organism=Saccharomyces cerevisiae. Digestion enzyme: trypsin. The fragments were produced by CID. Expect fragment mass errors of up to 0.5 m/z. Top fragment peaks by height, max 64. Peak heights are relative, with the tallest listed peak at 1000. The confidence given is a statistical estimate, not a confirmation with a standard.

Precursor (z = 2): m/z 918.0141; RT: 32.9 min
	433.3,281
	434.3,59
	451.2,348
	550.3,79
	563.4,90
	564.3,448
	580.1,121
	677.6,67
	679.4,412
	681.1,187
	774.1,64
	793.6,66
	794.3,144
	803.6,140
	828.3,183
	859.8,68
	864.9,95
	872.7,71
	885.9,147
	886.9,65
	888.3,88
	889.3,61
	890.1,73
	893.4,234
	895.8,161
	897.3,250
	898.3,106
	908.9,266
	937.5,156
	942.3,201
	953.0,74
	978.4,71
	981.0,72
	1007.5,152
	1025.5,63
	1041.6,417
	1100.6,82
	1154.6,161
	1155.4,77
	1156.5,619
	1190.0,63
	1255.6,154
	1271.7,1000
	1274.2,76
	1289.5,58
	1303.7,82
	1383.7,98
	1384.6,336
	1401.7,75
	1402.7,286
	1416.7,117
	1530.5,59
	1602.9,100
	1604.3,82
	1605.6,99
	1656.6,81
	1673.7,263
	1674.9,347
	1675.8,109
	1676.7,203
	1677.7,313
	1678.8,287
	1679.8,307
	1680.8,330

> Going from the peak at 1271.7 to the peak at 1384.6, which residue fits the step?
Spacing 112.9 -> leucine or isoleucine (L/I), residue mass 113.1.

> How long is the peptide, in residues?
The peptide has 10 residues.

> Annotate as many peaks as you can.
b8 1271.7
b7 1156.5
y2 564.3
b6 1041.6
y3 679.4
y1 451.2
b9 1384.6
y9 1402.7
b1 or y1-H2O 433.3
precursor-H2O²⁺ 908.9
y5 893.4
b5 942.3
b4 828.3
y7 1154.6
y8 1255.6
y6 1007.5
y4 794.3
b2-NH3 563.4
y7 M+1 1155.4

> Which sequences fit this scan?
[+304.2054]-QFTFNVDDIK[+304.2054] [99%]

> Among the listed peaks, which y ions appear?
y1, y2, y3, y4, y5, y6, y7, y8 and y9.

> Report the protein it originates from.
Sterol-4-alpha-carboxylate 3-dehydrogenase ERG26, decarboxylating (ERG26, P53199), residues 48 to 57.